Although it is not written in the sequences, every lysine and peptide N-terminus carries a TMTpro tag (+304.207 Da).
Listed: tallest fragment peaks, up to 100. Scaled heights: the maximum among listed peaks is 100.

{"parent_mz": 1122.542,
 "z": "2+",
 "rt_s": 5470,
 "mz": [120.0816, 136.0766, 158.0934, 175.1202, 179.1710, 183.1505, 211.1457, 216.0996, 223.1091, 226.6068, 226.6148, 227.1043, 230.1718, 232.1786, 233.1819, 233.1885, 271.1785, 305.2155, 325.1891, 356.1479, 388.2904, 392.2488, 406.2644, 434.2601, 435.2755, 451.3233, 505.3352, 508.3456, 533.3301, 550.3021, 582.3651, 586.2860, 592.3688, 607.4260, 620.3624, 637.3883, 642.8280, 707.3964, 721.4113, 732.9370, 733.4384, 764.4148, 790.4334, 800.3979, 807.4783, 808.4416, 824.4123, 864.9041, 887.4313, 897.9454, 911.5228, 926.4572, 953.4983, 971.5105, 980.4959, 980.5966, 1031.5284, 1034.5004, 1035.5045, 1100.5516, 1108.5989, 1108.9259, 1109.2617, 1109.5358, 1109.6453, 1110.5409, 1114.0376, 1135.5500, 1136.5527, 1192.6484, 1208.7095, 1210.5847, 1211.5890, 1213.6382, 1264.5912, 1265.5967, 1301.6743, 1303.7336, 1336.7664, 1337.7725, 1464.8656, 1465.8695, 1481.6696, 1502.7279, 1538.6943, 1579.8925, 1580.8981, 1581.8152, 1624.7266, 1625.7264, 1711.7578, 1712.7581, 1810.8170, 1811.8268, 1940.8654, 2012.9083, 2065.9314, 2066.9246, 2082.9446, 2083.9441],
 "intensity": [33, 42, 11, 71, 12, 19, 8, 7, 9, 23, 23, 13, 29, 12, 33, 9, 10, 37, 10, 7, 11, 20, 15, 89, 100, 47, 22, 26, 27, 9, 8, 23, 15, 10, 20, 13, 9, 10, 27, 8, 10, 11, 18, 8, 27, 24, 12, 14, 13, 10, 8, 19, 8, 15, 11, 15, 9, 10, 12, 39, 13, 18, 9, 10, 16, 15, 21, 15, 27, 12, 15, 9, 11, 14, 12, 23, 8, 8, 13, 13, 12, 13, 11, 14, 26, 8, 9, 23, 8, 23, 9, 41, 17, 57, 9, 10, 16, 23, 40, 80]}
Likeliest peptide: EVSSGSEETFSYSDFLR (99%)
Mods: only the fixed ones; Theoretical neutral mass: 2243.0555 Da; Matched intensity: 35%; Stretches of unproven order: S6-E7, Y12-S13, F15-L16
Fragment ions: 175.1202 = y1 | 435.2755 = y3 | 550.3021 = y4 | 800.3979 = y6 | 887.4313 = y7 | 1034.5004 = y8 | 1135.5500 = y9 | 1264.5912 = y10 | 1624.7266 = y14 | 1711.7578 = y15 | 1810.8170 = y16 | 434.2601 = b1 | 533.3301 = b2 | 620.3624 = b3 | 707.3964 = b4 | 764.4148 = b5 | 980.4959 = b7 | 1109.5358 = b8 | 1210.5847 = b9 | 158.0934 = y1-NH3 | 271.1785 = y2-NH3 | 406.2644 = a1 | 505.3352 = a2 | 592.3688 = a3 | 1114.0376 = parent-NH3²⁺ | 120.0816 = Imm-F | 136.0766 = Imm-Y | 305.2155 = tag ion | 1035.5045 = y8 M+1 | 1211.5890 = b9 M+1

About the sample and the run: The sample comes from Mus musculus. Sample details: run type: fraction series; material: neocortex; fraction: basic pH fraction 54. The proteins were cleaved with trypsin. Mass spectrometer: Orbitrap Exploris 480. Fragmentation method: HCD.